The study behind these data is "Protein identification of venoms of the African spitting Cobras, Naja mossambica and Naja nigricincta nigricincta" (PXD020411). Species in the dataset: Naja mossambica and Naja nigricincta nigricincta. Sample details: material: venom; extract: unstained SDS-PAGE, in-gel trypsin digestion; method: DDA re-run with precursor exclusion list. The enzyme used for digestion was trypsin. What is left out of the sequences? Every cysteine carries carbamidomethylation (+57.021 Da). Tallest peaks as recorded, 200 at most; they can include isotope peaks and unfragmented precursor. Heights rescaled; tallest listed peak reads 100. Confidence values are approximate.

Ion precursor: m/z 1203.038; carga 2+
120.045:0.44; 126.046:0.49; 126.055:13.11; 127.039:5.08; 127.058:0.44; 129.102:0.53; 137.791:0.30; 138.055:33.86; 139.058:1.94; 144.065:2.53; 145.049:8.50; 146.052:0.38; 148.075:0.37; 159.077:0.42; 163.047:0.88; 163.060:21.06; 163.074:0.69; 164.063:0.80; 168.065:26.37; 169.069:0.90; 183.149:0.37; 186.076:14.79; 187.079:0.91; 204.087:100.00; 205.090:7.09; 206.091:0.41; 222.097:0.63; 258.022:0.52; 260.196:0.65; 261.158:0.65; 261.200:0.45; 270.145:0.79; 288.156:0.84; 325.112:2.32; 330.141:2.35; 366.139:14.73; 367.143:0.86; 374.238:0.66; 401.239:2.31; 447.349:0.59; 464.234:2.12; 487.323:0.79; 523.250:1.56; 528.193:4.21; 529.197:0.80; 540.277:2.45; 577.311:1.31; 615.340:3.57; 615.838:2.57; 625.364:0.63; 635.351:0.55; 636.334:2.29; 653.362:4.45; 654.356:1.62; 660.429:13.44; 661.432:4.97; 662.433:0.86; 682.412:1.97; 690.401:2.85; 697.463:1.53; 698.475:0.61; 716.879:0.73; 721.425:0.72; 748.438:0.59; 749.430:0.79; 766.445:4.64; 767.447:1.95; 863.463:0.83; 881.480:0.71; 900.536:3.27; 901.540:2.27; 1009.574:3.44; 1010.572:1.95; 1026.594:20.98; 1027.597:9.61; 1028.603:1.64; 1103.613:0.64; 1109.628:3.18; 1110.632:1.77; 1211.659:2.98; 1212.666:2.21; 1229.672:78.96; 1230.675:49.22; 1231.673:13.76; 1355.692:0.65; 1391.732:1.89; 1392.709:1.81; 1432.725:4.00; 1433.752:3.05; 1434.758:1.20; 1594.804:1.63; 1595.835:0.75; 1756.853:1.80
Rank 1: ASGNPILLN(HexNAc2Hex6)K (prob. 90%)
Modified residues: an N-glycan of composition HexNAc2Hex6 on N9
Monoisotopic mass: 2404.0626 Da
Matched intensity: 76%
Order not shown by the fragments: A1-N4, P5-I6, N9-K10
Fragment ions:
| m/z | ion |
|---|---|
| 129.10 | y1-H2O |
| 138.06 | oxonium HexNAc fragment |
| 139.06 | oxonium HexNAc fragment M+1 |
| 144.07 | oxonium HexNAc fragment |
| 168.07 | oxonium HexNAc-2H2O |
| 169.07 | oxonium HexNAc-2H2O M+1 |
| 186.08 | oxonium HexNAc-H2O |
| 187.08 | oxonium HexNAc-H2O M+1 |
| 204.09 | oxonium HexNAc |
| 205.09 | oxonium HexNAc M+1 |
| 206.09 | oxonium HexNAc M+2 |
| 330.14 | b4 |
| 366.14 | oxonium HexHexNAc |
| 367.14 | oxonium HexHexNAc M+1 |
| 523.25 | b6-NH3 |
| 528.19 | oxonium Hex2HexNAc |
| 529.20 | oxonium Hex2HexNAc M+1 |
| 540.28 | b6 |
| 615.34 | Y1++ |
| 615.84 | Y1++ M+1 |
| 625.36 | a7 |
| 636.33 | b7-NH3 |
| 653.36 | b7 |
| 697.46 | y6 |
| 766.45 | b8 |
| 767.45 | b8 M+1 |
| 1026.59 | Y0 |
| 1027.60 | Y0 M+1 |
| 1028.60 | Y0 M+2 |
| 1229.67 | Y1 |
| 1230.68 | Y1 M+1 |
| 1231.67 | Y1 M+2 |
| 1594.80 | Y3 |
| 1756.85 | Y4 |